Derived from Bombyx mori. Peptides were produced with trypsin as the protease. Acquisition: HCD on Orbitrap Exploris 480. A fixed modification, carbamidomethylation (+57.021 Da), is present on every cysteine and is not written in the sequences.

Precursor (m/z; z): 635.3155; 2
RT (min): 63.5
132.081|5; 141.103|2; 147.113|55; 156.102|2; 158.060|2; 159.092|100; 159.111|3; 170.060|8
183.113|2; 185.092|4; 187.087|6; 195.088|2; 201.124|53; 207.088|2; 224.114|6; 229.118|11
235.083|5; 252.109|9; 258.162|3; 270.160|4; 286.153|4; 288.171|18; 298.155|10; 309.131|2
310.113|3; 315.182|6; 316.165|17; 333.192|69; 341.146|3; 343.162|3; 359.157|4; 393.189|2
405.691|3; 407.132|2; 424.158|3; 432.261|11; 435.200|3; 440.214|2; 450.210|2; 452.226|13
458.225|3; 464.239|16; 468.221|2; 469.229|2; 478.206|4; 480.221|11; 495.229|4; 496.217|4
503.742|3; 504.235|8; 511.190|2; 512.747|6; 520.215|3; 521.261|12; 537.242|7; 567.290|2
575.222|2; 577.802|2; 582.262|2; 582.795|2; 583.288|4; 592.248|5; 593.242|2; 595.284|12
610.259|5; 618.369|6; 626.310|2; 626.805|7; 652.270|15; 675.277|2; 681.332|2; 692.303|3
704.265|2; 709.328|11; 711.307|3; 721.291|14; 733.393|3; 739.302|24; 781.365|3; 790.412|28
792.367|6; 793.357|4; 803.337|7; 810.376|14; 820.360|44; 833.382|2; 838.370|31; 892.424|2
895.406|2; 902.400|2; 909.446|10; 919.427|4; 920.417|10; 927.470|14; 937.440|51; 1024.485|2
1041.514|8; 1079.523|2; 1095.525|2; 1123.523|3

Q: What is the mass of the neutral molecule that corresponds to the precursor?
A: The m/z less the proton mass (1.00728), all multiplied by 2, is 1268.616 Da.

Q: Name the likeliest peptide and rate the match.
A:
#1 DINHGDSVVWK | 99%

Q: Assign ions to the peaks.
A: 147.113 y1, 333.192 y2, 432.261 y3, 733.393 y6, 790.412 y7, 927.470 y8, 464.239 y8^2+, 1041.514 y9, 521.261 y9^2+, 577.802 y10^2+, 229.118 b2, 343.162 b3, 480.221 b4, 537.242 b5, 652.270 b6, 739.302 b7, 838.370 b8, 937.440 b9, 1123.523 b10, 315.182 y2-H2O, 316.165 y2-NH3, 1024.485 y9-NH3, 512.747 y9-NH3^2+, 520.215 b5-NH3, 721.291 b7-H2O, 820.360 b8-H2O, 919.427 b9-H2O, 920.417 b9-NH3, 201.124 a2, 452.226 a4, 711.307 a7, 810.376 a8, 909.446 a9, 1095.525 a10, 626.310 precursor-H2O^2+, 626.805 precursor-NH3^2+, 195.088 HG internal, 224.114 NH-CO internal, 252.109 NH internal, 309.131 NHG internal, 310.113 HGD internal, 359.157 GDSV internal, 424.158 NHGD internal, 159.092 immonium W

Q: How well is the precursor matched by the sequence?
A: The calculated m/z comes out at 635.3148, for an error of +1.2 ppm.